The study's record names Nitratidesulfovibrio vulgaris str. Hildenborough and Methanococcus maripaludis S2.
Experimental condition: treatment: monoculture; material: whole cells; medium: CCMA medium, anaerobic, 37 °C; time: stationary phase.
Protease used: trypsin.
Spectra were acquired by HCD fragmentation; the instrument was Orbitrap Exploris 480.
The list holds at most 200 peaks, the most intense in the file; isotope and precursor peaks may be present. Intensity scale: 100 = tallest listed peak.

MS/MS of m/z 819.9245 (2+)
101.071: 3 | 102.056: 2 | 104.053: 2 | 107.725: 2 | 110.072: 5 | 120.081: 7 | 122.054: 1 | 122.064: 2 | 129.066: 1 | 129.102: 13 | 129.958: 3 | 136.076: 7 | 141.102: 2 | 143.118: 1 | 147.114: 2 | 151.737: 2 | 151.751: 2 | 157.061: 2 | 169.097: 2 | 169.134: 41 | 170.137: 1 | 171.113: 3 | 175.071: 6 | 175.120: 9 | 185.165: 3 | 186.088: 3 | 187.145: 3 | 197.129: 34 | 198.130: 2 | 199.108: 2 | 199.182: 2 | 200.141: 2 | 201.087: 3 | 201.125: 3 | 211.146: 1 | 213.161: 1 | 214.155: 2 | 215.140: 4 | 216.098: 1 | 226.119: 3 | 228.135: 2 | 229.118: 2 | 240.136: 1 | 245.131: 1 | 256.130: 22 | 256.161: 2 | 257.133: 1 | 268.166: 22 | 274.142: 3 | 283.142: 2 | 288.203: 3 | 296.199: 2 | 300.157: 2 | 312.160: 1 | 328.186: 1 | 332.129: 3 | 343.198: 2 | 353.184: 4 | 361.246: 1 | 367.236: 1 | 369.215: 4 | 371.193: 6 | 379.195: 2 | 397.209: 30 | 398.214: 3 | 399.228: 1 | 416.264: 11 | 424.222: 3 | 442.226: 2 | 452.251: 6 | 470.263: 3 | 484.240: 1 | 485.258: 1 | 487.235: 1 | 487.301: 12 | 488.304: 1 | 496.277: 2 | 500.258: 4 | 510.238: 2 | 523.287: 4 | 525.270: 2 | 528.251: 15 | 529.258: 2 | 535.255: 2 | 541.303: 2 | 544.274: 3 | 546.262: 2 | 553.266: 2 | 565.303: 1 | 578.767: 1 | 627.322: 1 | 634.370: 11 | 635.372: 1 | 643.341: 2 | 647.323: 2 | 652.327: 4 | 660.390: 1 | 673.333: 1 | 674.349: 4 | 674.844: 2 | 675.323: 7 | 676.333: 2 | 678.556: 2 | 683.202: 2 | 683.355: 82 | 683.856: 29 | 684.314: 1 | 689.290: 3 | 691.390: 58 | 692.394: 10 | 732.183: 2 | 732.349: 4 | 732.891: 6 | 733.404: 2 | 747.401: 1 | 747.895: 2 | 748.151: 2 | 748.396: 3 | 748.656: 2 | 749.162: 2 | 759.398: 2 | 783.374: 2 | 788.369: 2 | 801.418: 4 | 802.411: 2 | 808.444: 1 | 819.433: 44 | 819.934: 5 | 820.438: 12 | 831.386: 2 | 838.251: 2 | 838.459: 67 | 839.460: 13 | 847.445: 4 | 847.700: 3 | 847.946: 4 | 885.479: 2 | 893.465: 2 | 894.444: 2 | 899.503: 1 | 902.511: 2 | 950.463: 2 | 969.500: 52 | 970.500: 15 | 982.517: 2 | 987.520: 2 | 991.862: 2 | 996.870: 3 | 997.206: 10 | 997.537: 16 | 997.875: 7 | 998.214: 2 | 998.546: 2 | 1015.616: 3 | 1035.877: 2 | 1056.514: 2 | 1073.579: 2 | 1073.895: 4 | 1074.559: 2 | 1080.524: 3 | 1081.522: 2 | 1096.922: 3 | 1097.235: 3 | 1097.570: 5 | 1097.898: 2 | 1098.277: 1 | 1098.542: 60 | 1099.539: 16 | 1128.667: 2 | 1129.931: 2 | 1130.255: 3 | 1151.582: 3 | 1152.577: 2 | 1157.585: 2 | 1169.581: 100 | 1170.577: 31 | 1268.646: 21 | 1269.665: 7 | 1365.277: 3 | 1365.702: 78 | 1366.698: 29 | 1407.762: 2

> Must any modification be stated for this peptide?
No modification to report.

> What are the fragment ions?
y1 +R 175.120
y2 +I 288.203
y4 +GA 416.264
y5 +A 487.301
y6 +F 634.370
y7 +G 691.390
y8 +F 838.459
y9 +M 969.500
y9++ 485.258
y10 +E 1098.542
y11 +A 1169.581
y12 +V 1268.646
y13 +P 1365.702
y13++ 683.355
y14++ +V 732.891
b2 +SS 175.071
b3 +V 274.142
b4 +P 371.193
b5 +V 470.263
b6 +A 541.303
y10-H2O 1080.524
y11-H2O 1151.582
y13-H2O++ 674.349
b2-H2O 157.061
b3-H2O 256.130
b4-H2O 353.184
b5-H2O 452.251
b6-H2O 523.287
b7-H2O 652.327
b8-H2O 783.374
a4 343.198
internal-AG-CO 101.071
internal-AG 129.066
internal-VA-CO 143.118
internal-VP-CO 169.134
internal-VA 171.113
internal-VP 197.129
internal-AE 201.087
internal-PVA 268.166
internal-VPV 296.199
internal-VAE 300.157
internal-AEM 332.129
internal-VPVA 367.236
internal-PVAE 397.209
internal-PVAEM 528.251
internal-PVAEMF 675.323
immonium E 102.056
immonium M 104.053
immonium F 120.081
internal-VP-CO isotope 170.137
internal-VP isotope 198.130
b3-H2O isotope 257.133
internal-PVAE isotope 398.214
y5 isotope 488.304
internal-PVAEM isotope 529.258
y6 isotope 635.372
y13++ isotope 683.856
y7 isotope 692.394
y8 isotope 839.460
y9 isotope 970.500
y10-H2O isotope 1081.522
y10 isotope 1099.539
y11-H2O isotope 1152.577
y11 isotope 1170.577
y13 isotope 1366.698

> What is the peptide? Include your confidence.
SSVPVAEMFGFAGAIR
Probability correct: 99%

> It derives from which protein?
Elongation factor 2 (fusA, Q6LXI2, Methanococcus maripaludis), residues 672 to 687.

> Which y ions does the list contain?
y1, y2, y4, y5, y6, y7, y8, y9, y10, y11, y12, y13 and y14.

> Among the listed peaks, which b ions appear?
b2, b3, b4, b5 and b6.

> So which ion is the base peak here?
The peak at m/z 1169.581 is assigned to y11, which represents the last 11 residues (AEMFGFAGAIR), charge 1+.